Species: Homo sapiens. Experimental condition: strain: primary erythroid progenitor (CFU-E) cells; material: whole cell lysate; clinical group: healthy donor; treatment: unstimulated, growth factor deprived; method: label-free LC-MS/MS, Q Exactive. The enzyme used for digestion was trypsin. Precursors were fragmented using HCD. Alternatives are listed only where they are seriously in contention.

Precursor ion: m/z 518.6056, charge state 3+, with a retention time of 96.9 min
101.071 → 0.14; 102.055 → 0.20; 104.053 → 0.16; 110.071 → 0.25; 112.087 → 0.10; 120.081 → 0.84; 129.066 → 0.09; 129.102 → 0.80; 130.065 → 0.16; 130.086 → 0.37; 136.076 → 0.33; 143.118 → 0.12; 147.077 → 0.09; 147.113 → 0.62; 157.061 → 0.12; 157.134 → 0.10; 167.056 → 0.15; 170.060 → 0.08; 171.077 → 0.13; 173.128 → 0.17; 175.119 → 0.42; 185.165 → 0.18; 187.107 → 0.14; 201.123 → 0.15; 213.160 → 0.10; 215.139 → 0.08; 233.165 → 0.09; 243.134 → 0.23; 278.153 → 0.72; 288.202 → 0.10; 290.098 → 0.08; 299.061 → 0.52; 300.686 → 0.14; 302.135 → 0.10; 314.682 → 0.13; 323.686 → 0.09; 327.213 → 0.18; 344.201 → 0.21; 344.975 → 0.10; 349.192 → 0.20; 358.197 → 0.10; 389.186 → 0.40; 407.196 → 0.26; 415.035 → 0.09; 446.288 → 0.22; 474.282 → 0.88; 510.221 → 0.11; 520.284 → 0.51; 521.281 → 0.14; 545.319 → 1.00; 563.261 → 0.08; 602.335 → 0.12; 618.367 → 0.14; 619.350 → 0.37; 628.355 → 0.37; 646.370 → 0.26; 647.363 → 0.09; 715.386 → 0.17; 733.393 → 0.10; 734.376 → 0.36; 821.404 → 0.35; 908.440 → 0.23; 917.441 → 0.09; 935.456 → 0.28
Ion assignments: {"b5+": 545.319, "b4+": 474.282, "immonium F": 120.081, "y1-H2O+": 129.102, "y2+": 278.153, "y1+": 147.113, "y4+": 520.284, "y3-H2O+": 389.186, "b6-H2O+": 628.355, "y5+": 619.350, "y1-NH3+": 130.086, "y6+": 734.376, "y7+": 821.404, "b9+": 935.456, "b6+": 646.370, "y3+": 407.196, "y8+": 908.440, "int(IE)": 243.134, "a4+": 446.288, "immonium E": 102.055, "b3+": 327.213, "int(VI-CO)": 185.165, "b7-H2O+": 715.386, "immonium M": 104.053, "b6-H2O++": 314.682, "immonium R-NH3": 112.087, "int(VI)": 213.160, "b7-H2O++": 358.197, "b7+": 733.393, "int(SDV)": 302.135, "b6++": 323.686, "b9-H2O+": 917.441, "int(IE-CO)": 215.139, "int(SSD)": 290.098}
Likeliest peptide: RLGFATSSDVIEMK (prob. 99%)
Modified residues: none | Bond coverage: 11 of 13 | Source protein: Exosome RNA helicase MTR4 (MTREX, P42285) | Position in protein: 860-873 | Precursor neutral mass: 1552.795 Da